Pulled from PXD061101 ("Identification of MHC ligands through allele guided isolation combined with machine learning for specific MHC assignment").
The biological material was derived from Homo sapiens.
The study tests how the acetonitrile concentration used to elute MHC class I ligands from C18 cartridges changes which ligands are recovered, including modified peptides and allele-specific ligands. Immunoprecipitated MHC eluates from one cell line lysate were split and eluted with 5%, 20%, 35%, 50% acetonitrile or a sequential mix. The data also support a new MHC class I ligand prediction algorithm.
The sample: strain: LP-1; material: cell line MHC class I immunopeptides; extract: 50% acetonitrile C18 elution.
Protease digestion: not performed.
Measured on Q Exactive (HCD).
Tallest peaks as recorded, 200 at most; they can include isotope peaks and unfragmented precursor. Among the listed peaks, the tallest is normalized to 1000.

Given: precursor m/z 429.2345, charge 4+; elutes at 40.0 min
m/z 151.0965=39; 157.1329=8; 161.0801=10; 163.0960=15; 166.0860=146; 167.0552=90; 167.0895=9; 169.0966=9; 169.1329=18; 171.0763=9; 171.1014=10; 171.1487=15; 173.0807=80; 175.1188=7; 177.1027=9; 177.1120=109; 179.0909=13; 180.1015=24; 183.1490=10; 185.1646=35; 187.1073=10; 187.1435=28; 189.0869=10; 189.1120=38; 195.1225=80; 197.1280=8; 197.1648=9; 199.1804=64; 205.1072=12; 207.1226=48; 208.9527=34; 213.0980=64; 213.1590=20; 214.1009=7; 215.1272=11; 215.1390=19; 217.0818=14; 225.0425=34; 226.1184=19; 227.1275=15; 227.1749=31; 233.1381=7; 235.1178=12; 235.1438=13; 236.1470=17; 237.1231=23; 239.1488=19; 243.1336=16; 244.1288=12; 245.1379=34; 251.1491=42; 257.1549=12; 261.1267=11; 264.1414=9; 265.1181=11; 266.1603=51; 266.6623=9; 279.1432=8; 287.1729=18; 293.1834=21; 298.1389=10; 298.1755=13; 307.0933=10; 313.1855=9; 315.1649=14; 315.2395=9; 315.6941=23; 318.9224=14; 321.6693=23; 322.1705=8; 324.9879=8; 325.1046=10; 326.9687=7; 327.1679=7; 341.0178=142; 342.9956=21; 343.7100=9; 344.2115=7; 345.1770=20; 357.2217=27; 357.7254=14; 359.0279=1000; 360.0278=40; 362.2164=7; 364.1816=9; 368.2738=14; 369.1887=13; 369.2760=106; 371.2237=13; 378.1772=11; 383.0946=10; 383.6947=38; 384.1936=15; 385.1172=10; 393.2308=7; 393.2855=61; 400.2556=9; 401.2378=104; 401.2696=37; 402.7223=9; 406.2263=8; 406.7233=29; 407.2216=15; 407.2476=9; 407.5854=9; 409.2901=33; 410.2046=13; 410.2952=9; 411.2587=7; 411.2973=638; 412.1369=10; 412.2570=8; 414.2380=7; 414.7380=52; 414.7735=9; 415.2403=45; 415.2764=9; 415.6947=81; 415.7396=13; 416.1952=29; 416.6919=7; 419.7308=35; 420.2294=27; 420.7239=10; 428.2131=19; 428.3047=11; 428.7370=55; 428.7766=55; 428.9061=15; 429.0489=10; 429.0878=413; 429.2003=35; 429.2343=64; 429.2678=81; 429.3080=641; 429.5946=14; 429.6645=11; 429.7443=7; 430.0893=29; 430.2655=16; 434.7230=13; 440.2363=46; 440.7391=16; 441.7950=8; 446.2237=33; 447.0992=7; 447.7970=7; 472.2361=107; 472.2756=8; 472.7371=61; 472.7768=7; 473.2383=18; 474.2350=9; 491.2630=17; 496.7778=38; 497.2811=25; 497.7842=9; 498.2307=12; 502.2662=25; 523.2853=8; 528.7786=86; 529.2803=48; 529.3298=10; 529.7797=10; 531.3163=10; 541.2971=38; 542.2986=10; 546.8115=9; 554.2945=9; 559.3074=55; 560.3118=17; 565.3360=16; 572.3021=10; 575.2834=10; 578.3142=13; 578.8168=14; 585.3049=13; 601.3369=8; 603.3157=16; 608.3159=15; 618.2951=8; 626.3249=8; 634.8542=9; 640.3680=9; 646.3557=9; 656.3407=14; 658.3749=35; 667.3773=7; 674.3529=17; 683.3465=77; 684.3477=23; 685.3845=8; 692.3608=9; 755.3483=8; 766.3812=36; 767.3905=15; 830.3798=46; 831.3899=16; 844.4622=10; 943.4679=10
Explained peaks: 213.0980 = y2 +HG, 369.1887 = y4 +GV, 498.2307 = y5 +E, 626.3249 = y6 +K, 683.3465 = y7 +G, 830.3798 = y8 +M[Oxidation], 415.6947 = y8(2+), 943.4679 = y9 +L, 472.2361 = y9(2+), 528.7786 = y10(2+) +L, 578.3142 = y11(2+) +V, 634.8542 = y12(2+) +L, 685.3845 = y13(2+) +T, 217.0818 = b2 +TD, 345.1770 = b3 +K, 446.2237 = b4 +T, 559.3074 = b5 +L, 658.3749 = b6 +V, 608.3159 = y6-18, 766.3812 = y8-64, 383.6947 = y8-64(2+), 440.2363 = y9-64(2+), 496.7778 = y10-64(2+), 327.1679 = b3-18, 541.2971 = b5-18, 640.3680 = b6-18, 189.0869 = a2, 531.3163 = a5, 429.2343 = precursor(4+), 214.1009 = y2+i, 384.1936 = y8-64(2+)+i, 416.1952 = y8(2+)+i, 440.7391 = y9-64(2+)+i, 472.7371 = y9(2+)+i, 473.2383 = y9(2+)+2i, 497.2811 = y10-64(2+)+i, 497.7842 = y10-64(2+)+2i, 529.2803 = y10(2+)+i, 529.7797 = y10(2+)+2i, 542.2986 = b5-18+i, 560.3118 = b5+i, 578.8168 = y11(2+)+i, 684.3477 = y7+i, 767.3905 = y8-64+i, 831.3899 = y8+i
Candidate peptides:
* TDKTLVLLM[Oxidation]GKEGVHG - 99%
PTMs: oxidation on M9
Molecular formula: C74H128N20O24S
Mass error: -2.5 ppm
Intensity explained: 18%
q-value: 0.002
Precursor neutral mass: 1712.909 Da
Order taken from the database: T1-D2, G13-V14, H15-G16